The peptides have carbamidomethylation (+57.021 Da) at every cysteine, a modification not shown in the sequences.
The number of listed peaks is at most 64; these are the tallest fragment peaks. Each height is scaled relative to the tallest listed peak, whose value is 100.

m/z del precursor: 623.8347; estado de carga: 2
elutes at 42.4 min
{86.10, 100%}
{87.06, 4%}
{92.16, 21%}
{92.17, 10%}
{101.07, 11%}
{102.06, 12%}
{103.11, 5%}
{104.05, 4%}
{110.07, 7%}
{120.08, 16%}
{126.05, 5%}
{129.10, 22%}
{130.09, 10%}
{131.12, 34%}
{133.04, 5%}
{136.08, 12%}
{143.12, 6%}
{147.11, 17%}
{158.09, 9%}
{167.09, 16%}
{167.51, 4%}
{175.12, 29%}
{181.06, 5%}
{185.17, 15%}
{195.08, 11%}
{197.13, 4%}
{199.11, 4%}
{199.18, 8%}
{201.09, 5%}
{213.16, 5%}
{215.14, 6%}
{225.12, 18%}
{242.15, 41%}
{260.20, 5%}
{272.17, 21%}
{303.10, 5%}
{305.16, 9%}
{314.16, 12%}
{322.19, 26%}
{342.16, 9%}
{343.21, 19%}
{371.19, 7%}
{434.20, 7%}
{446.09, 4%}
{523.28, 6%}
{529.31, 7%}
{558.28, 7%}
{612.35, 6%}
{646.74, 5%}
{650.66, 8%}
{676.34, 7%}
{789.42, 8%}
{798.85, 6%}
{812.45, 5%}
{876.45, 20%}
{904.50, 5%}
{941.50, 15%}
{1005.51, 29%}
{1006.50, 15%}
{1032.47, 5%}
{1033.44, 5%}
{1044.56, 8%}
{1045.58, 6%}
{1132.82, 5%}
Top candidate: LQESLM(ox)SVAPR, probability 99%
Modifications: oxidation on M6; Molecular formula: C52H91N15O18S; Calculated mass: 1245.6387 Da; Bond coverage: 8 of 10; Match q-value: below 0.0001; Protein match: 4-aminobutyrate aminotransferase, mitochondrial (Abat, P61922); Protein positions: 143-153
Explained peaks:
immonium L/I: 86.10
immonium Q: 101.07
immonium E: 102.06
immonium M: 104.05
y1-NH3: 158.09
y1: 175.12
b2-NH3: 225.12
b2: 242.15
y2: 272.17
y3: 343.21
b3: 371.19
y5: 529.31
y10-H2O 2+: 558.28
y6-CH4SO: 612.35
y6: 676.34
y7: 789.42
y8: 876.45
y9: 1005.51

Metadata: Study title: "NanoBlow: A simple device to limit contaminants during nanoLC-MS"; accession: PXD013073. In terms of species, the sample is from Mus musculus. Experimental condition: material: brain tryptic digest; dose: 100 ng peptide injected. Digested with trypsin. Acquisition details: instrument Q Exactive, fragmentation HCD.